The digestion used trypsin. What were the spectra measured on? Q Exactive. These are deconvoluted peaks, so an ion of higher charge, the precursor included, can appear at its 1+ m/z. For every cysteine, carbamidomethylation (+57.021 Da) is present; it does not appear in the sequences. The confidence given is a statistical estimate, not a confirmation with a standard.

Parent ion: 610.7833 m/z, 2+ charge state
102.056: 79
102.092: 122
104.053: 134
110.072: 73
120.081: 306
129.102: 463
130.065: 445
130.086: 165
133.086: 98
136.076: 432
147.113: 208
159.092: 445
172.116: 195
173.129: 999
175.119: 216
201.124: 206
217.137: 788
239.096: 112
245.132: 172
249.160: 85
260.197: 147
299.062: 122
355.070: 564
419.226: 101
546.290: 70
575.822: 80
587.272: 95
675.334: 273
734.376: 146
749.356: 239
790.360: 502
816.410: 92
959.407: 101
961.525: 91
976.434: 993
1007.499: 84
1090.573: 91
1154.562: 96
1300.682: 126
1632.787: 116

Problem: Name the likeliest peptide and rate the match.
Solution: MLWDEELER, probability 99%

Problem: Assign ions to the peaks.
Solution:
175.12 → y1
546.29 → y4
675.33 → y5
790.36 → y6
976.43 → y7
245.13 → b2
959.41 → y7-NH3
217.14 → a2
102.06 → immonium E
104.05 → immonium M
159.09 → immonium W

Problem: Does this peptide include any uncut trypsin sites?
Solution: Missed sites: 0.